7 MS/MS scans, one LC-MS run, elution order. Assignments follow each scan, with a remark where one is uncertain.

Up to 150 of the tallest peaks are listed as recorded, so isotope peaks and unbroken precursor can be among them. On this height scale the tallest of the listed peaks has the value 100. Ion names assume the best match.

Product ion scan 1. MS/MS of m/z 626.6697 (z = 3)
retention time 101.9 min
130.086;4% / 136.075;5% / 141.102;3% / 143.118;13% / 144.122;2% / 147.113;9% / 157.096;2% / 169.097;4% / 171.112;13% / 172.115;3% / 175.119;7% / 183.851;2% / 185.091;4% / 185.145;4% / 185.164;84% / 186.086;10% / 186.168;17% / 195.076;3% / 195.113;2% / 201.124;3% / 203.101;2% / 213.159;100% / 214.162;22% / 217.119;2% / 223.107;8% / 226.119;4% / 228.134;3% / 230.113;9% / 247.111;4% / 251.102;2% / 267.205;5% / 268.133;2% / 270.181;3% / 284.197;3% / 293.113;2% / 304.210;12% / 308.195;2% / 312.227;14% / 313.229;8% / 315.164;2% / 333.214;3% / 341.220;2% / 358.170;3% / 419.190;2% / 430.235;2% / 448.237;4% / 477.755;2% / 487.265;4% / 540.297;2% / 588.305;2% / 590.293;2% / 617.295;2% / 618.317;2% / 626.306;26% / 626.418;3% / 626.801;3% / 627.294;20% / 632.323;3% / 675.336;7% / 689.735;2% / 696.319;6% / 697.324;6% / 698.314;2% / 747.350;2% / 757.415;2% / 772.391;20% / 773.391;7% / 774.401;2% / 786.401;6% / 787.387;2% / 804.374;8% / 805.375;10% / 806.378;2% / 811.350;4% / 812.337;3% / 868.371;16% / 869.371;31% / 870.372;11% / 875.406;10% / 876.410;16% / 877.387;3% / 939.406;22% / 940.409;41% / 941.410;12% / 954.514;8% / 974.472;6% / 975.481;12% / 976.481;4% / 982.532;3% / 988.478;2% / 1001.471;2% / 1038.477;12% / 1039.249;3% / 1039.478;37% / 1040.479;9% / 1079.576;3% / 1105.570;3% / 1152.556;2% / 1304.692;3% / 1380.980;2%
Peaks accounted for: y1 at 175.119; b2 at 230.113; b3 at 358.170; y4 at 430.235; b8++ at 448.237; y5 at 487.265; y11++ at 540.297; y6 at 588.305; y7 at 675.336; y8 at 772.391; y8 isotope at 773.391; y8 2nd isotope at 774.401; b9-NH3 at 975.481; b9-NH3 isotope at 976.481; y10 at 982.532; y11 at 1079.576; y13 at 1304.692
Possible peptides:
- TQQSKPQPPLPSTGPASR isolated at M+1 [0.90]
Taxon: Callithrix jacchus | Observed mass: 1876.987 Da (M+1 peak) | Order not fixed by the main ion series: T1-Q2, S4-K5, P6-Q7, P9-L10, P15-S17

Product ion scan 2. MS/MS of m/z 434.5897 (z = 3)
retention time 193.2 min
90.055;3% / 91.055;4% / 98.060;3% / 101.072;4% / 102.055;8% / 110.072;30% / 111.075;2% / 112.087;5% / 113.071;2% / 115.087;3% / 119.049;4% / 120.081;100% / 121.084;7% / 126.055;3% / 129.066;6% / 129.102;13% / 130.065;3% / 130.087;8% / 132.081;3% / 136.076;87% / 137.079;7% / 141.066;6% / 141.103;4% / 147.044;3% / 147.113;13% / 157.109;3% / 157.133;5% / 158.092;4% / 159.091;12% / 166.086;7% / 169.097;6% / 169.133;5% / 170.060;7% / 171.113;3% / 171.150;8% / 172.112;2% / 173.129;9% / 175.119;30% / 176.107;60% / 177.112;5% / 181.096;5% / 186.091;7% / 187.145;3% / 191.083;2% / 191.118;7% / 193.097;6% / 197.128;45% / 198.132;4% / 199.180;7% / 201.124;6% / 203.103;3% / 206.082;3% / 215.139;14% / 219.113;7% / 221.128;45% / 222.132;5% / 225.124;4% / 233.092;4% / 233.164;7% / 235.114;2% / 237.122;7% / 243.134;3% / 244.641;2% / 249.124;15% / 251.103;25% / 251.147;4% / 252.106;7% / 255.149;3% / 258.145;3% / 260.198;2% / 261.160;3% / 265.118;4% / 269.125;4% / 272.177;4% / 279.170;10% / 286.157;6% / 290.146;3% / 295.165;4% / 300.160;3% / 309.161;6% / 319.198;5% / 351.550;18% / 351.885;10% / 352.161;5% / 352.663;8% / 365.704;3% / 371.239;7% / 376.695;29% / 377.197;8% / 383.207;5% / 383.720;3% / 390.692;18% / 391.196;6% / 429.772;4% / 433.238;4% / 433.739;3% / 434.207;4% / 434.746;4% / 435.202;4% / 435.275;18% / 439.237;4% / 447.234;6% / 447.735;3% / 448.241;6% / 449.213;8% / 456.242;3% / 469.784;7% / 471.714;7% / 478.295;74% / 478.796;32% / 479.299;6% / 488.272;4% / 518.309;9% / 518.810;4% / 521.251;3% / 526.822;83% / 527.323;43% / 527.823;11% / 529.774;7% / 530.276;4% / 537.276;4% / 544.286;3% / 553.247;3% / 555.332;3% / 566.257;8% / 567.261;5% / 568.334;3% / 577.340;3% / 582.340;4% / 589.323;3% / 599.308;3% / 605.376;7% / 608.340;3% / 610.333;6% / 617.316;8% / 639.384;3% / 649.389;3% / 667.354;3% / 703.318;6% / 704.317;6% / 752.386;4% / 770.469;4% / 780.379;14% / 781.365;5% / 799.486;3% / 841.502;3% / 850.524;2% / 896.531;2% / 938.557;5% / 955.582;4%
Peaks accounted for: imm R-NH3 at 112.087; imm F at 120.081; imm F isotope at 121.084; y1-H2O at 157.109; y1-NH3 at 158.092; y1 at 175.119; a2 at 221.128; a2 isotope at 222.132; b2 at 249.124; y8+++ at 319.198; y9+++ at 351.550; y9+++ isotope at 351.885; y3 at 371.239; y7++ at 429.772; y8-NH3++ at 469.784; y8++ at 478.295; y8++ isotope at 478.796; y8++ 2nd isotope at 479.299; y9-NH3++ at 518.309; y9-NH3++ isotope at 518.810; y9++ at 526.822; y9++ isotope at 527.323; y9++ 2nd isotope at 527.823; y10-H2O++ at 568.334; y10++ at 577.340; y6-NH3 at 770.469; y7-NH3 at 841.502; y8-NH3 at 938.557; y8 at 955.582
Possible peptides:
- FTPPAFIRPVR isolated at M+1 [0.99]
Observed mass: 1300.747 Da (M+1 peak) | Order not fixed by the main ion series: A5-R8, P9-V10

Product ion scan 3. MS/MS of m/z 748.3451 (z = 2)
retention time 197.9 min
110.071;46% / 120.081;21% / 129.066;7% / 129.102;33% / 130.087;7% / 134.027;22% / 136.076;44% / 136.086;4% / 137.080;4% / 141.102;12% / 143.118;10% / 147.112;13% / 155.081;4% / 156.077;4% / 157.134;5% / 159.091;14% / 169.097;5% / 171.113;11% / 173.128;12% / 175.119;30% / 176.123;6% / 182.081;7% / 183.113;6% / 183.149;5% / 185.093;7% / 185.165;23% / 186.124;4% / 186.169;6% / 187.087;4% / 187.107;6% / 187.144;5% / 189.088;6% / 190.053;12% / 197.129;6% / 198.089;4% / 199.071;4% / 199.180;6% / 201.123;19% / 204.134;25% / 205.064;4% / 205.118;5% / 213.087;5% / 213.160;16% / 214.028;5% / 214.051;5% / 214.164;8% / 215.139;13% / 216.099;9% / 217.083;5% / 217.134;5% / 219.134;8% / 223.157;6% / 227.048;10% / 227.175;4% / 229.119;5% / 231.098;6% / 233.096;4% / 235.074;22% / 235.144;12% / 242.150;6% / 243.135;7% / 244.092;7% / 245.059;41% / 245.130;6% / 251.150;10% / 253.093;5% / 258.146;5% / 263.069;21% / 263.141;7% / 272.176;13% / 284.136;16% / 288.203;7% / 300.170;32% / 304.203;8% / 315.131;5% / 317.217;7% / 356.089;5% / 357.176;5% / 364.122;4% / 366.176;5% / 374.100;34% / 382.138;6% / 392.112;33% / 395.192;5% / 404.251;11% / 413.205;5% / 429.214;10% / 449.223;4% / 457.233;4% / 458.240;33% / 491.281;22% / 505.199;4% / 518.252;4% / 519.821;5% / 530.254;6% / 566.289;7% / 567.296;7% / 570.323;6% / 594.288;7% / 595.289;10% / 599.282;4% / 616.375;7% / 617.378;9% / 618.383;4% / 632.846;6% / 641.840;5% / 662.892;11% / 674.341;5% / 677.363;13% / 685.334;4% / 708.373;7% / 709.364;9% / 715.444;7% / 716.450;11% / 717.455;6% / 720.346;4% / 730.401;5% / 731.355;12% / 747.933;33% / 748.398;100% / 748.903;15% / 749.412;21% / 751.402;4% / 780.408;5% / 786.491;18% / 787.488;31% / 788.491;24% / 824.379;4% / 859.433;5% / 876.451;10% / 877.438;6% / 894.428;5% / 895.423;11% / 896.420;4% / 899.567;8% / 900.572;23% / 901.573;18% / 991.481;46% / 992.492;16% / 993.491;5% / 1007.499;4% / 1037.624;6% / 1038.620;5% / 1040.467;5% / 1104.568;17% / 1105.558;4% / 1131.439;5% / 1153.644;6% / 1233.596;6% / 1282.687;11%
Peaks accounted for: y1-H2O at 129.102; y1-NH3 at 130.087; a1 at 134.027; y1 at 147.112; imm W at 159.091; y2-H2O at 186.124; y2-NH3 at 187.107; y2 at 204.134; a2 at 235.074; b2-H2O at 245.059; internal SLG at 258.146; b2 at 263.069; internal N(deam)QA at 315.131; y3 at 317.217; internal LN(deam)Q at 357.176; b3-H2O at 374.100; b3 at 392.112; y4 at 404.251; y5 at 491.281; b4 at 505.199; y6 at 677.363; y8-NH3 at 859.433; y8 at 876.451; y9 at 991.481; y9 isotope at 992.492; y9 2nd isotope at 993.491; y10 at 1104.568; y11 at 1233.596
Possible peptides:
- C(cm)TELN(deam)QAWSSLGK [0.80]
- C(cm)TELNQ(deam)AWSSLGK [0.15]
These differ only in where the modification sits.
Taxon: Callithrix jacchus | Observed mass: 1494.676 Da

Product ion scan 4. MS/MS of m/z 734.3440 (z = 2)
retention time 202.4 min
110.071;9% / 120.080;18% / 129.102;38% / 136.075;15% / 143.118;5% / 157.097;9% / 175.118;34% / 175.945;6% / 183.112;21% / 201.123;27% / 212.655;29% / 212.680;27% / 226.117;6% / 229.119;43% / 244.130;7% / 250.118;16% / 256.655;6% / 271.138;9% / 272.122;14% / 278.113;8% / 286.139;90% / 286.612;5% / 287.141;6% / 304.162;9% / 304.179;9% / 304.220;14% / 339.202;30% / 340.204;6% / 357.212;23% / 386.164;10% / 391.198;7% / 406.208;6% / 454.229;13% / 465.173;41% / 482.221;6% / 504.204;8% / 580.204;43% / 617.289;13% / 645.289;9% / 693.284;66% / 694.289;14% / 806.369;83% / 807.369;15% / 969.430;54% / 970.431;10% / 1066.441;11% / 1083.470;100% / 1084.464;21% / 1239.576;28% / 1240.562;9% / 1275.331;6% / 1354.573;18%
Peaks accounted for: internal GV-CO at 129.102; imm Y at 136.075; internal GV at 157.097; y1 at 175.118; a2 at 201.123; b2 at 229.119; internal NY-CO at 250.118; internal GVN at 271.138; internal DGV at 272.122; internal NY at 278.113; b3 at 286.139; b3 isotope at 287.141; y2 at 304.162; internal DGVN at 386.164; internal NYL at 391.198; y3 at 465.173; b5-NH3 at 482.221; y4 at 580.204; b6-NH3 at 645.289; y5 at 693.284; y5 isotope at 694.289; y6 at 806.369; y6 isotope at 807.369; y7 at 969.430; y7 isotope at 970.431; y8-NH3 at 1066.441; y8 at 1083.470; y10 at 1239.576; y11 at 1354.573
Possible peptides:
- IDGVNYLIDC(cm)ER [0.99]
Observed mass: 1466.673 Da | Order not fixed by the main ion series: none

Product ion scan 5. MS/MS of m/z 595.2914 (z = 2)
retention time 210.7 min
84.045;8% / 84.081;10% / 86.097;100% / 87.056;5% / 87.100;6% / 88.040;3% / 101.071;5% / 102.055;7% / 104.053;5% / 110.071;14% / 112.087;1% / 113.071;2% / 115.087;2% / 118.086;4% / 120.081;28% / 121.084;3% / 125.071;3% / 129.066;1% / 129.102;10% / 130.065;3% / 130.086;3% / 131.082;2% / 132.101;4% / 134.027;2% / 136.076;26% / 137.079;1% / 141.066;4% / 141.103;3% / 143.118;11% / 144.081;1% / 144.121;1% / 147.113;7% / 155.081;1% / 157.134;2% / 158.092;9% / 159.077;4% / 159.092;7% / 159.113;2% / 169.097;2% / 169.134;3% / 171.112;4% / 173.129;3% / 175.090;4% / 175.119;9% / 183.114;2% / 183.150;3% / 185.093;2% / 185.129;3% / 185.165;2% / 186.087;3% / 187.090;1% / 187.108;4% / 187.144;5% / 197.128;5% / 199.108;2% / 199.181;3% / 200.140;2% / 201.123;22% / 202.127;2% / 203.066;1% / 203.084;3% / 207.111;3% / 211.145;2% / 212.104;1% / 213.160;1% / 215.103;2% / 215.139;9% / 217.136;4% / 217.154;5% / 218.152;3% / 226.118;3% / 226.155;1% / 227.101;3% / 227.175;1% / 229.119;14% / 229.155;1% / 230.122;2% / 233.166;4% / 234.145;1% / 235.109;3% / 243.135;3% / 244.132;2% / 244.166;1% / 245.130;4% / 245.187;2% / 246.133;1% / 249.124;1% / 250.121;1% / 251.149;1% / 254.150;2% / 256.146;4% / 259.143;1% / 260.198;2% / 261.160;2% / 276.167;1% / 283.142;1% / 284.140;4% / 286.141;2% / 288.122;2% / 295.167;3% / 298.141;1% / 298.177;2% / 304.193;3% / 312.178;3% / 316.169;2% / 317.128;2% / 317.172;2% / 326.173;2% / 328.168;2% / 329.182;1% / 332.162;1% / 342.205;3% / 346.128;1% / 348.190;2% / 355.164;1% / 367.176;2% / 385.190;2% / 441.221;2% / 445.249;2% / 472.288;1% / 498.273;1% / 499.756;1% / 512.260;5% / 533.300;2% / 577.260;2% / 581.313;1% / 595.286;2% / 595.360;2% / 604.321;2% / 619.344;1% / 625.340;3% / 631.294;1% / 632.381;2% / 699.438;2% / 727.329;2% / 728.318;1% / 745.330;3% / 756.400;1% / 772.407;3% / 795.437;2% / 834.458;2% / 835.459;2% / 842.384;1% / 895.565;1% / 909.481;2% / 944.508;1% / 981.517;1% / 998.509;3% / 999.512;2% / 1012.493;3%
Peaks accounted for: imm L/I at 86.097; imm N at 87.056; imm L/I isotope at 87.100; a1 at 88.040; imm M at 104.053; y1 at 118.086; a2 at 201.123; a2 isotope at 202.127; y2 at 217.154; b2 at 229.119; b2 isotope at 230.122; internal PMV at 328.168; b3 at 342.205; y3 at 348.190; y4 at 445.249; b6 at 631.294; b7-H2O at 727.329; b7-NH3 at 728.318; b7 at 745.330; b8 at 842.384
Possible peptides:
- DLISDSNPMVV [0.65]
Observed mass: 1188.568 Da

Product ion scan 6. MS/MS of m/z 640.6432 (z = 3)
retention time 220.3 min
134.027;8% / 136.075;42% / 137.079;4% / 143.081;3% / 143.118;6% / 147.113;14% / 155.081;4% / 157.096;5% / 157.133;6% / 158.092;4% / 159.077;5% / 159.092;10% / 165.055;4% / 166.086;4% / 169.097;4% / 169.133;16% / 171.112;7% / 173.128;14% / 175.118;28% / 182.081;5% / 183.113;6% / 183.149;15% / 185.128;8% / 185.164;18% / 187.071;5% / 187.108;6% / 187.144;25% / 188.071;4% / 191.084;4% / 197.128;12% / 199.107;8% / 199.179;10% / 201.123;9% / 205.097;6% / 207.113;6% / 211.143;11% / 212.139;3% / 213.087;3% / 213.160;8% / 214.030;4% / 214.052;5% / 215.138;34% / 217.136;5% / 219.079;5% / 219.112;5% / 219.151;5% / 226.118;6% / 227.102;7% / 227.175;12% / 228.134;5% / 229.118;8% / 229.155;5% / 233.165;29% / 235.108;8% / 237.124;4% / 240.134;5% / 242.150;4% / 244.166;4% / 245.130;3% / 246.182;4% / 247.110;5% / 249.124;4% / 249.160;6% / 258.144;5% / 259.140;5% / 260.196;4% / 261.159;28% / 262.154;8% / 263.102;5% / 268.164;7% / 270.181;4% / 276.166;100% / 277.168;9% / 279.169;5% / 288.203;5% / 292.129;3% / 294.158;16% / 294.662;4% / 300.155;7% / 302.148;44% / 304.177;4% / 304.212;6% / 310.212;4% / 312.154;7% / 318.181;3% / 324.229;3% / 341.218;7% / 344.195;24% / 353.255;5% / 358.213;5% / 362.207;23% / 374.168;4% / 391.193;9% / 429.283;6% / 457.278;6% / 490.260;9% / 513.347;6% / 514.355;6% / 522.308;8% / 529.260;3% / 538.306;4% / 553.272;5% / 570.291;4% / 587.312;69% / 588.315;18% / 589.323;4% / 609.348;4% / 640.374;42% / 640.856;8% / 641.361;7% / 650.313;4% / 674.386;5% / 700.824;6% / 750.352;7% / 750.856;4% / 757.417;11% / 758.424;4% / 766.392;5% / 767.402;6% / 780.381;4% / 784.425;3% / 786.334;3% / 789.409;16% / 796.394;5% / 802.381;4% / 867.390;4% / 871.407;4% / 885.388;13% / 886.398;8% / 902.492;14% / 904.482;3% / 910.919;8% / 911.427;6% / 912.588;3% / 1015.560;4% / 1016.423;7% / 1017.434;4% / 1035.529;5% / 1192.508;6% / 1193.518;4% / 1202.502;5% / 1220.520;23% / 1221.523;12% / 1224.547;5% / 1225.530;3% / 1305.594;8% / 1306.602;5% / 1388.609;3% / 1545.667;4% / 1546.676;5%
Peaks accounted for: imm Y at 136.075; imm Y isotope at 137.079; b2 at 157.096; y1-NH3 at 158.092; y1 at 175.118; y4-NH3++ at 237.124; b3-H2O at 240.134; b3 at 258.144; y2-NH3 at 259.140; internal GLP at 268.164; y2 at 276.166; y2 isotope at 277.168; y5++ at 294.158; y5++ isotope at 294.662; internal LPV at 310.212; internal PVD at 312.154; internal FGL at 318.181; y3-NH3 at 374.168; y3 at 391.193; y4 at 490.260; y5-NH3 at 570.291; y5 at 587.312; y5 isotope at 588.315; y5 2nd isotope at 589.323; y12++ at 700.824; y13++ at 750.352; y13++ isotope at 750.856; y7 at 757.417; y7 isotope at 758.424; b8-H2O at 867.390; b8 at 885.388; b8 isotope at 886.398; y8 at 904.482; y16++ at 910.919; y16++ isotope at 911.427; b9 at 1016.423; b9 isotope at 1017.434; y9 at 1035.529; b11-H2O at 1202.502; b11 at 1220.520; b11 isotope at 1221.523
Possible peptides:
- VGTYVEVDMFGLPVDTR, carrying a sodium ion in place of a proton (+21.982 Da) at an undetermined site [0.90]
Observed mass: 1918.908 Da

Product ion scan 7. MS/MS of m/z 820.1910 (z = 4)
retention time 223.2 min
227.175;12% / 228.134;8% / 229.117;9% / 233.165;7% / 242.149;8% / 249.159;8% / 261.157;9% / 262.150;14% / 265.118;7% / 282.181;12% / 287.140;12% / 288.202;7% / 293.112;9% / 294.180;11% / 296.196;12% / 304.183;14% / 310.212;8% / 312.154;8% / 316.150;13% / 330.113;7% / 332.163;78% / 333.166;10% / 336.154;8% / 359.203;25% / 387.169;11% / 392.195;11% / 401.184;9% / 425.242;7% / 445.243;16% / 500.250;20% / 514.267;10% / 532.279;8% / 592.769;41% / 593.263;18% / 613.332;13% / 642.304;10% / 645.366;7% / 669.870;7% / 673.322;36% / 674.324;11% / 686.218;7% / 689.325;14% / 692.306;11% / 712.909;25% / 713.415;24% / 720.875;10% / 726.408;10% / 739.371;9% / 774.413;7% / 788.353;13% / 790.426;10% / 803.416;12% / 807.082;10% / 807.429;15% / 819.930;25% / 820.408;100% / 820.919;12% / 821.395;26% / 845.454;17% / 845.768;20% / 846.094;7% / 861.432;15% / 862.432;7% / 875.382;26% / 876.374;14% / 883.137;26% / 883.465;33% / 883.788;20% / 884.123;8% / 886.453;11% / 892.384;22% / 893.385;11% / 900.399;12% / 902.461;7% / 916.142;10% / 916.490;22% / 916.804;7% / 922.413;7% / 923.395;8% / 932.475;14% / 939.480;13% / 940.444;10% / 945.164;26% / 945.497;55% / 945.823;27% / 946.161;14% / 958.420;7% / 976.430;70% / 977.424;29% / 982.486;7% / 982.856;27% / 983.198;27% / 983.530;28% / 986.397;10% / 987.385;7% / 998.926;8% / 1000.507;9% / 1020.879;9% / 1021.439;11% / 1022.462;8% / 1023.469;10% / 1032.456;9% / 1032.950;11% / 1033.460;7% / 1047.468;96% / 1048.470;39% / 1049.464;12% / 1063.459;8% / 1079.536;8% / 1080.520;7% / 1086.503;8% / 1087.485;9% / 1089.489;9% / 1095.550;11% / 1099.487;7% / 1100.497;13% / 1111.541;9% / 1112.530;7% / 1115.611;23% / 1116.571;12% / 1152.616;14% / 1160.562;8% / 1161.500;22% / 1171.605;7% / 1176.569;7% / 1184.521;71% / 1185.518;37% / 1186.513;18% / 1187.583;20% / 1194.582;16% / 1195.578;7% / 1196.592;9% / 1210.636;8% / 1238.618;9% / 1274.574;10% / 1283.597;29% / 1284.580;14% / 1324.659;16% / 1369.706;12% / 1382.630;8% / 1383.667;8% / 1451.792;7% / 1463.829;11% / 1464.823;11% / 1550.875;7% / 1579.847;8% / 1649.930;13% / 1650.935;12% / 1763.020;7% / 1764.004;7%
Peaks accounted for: internal IL at 227.175; internal LD at 229.117; internal LQ at 242.149; y2 at 262.150; b3 at 332.163; b3 isotope at 333.166; y3 at 359.203; b4 at 445.243; b5-H2O at 514.267; b5 at 532.279; y11++ at 592.769; b6-H2O at 613.332; y12++ at 642.304; y6 at 673.322; y6 isotope at 674.324; b7-H2O at 726.408; y14-H2O++ at 739.371; y7 at 788.353; y23+++ at 807.082; y8 at 875.382; y25+++ at 883.137; y25+++ isotope at 883.465; y26+++ at 916.142; y27+++ at 945.164; y27+++ isotope at 945.497; y27+++ 2nd isotope at 945.823; y27+++ 3rd isotope at 946.161; y9-H2O at 958.420; y9 at 976.430; y28+++ at 982.856; y28+++ isotope at 983.198; y28+++ 2nd isotope at 983.530; y10 at 1047.468; y10 isotope at 1048.470; y10 2nd isotope at 1049.464; y11 at 1184.521; y11 isotope at 1185.518; y11 2nd isotope at 1186.513; y12 at 1283.597
Possible peptides:
- SMILSVLDTSLQRPAGLIVVHATSN(deam)GQEPSR [0.90]
Observed mass: 3276.735 Da | Order not fixed by the main ion series: S1-I3, L7-D8, T9-V19, G26-E28, S30-R31

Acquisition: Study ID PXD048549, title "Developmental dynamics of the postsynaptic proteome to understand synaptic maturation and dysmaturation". Organisms in this study: Callithrix jacchus and Mus musculus. The study tracks how the protein composition of the postsynaptic density changes during brain development in mice (2 to 12 weeks) and common marmosets (0 to 24 months) using label-free proteomics of purified postsynaptic density fractions. This dataset holds a single marmoset brain run, so it supports no within-dataset comparison. The sample: health: normal; time: adult; extract: postsynaptic density fraction. The proteins had been digested by trypsin. Instrument used: Q Exactive HF-X. Fragmentation used: HCD.